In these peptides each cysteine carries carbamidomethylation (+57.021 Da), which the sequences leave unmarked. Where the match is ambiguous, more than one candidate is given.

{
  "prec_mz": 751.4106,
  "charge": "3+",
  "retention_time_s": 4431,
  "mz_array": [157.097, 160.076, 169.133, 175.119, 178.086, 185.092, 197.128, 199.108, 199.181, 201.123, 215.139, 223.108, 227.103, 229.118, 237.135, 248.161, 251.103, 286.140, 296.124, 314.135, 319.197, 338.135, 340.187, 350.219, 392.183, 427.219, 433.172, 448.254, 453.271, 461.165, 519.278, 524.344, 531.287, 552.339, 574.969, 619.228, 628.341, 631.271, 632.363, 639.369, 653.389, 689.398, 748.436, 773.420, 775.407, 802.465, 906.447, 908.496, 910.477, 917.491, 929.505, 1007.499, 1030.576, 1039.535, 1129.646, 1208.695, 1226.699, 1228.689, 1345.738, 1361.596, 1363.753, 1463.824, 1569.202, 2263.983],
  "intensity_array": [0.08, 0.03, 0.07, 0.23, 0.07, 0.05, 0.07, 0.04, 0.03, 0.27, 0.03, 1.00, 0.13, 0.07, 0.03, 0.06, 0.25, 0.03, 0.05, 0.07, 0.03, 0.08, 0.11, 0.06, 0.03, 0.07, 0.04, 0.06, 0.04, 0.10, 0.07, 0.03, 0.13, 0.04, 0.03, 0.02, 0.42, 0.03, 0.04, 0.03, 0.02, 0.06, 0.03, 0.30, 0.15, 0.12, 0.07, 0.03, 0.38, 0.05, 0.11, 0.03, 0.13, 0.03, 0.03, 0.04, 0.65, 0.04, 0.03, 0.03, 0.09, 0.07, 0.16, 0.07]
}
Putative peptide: SYSPELIVHPVLDGILAEATK - almost certain, 99%
Monoisotopic mass: 2251.2100 Da
Matched intensity: 47%
Bond coverage: 12 of 20
Measured neutral mass: 2251.210 Da
Order not shown by the fragments: S1-Y2, P4-V8, G14-I15, A17-E18, T20-K21
Ion assignments: 248.161 = y2; 319.197 = y3; 519.278 = y5; 632.363 = y6; 802.465 = y8; 917.491 = y9; 1030.576 = y10; 1129.646 = y11; 1226.699 = y12; 1363.753 = y13; 251.103 = b2; 338.135 = b3; 1208.695 = y12-H2O; 1345.738 = y13-H2O; 223.108 = a2; 286.140 = int. LDG; 296.124 = int. SPE-H2O; 314.135 = int. SPE; 340.187 = int. PEL; 350.219 = int. IVH; 427.219 = int. SPEL; 453.271 = int. PELI; 552.339 = int. PELIV; 689.398 = int. PELIVH

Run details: Origin (species): Schistosoma mansoni. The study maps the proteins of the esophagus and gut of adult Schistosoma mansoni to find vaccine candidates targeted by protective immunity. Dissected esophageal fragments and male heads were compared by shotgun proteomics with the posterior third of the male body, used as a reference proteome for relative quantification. Conditions of this sample: material: esophageal fragment; time: adult, 45 days after mouse infection. Peptides were produced with trypsin as the protease.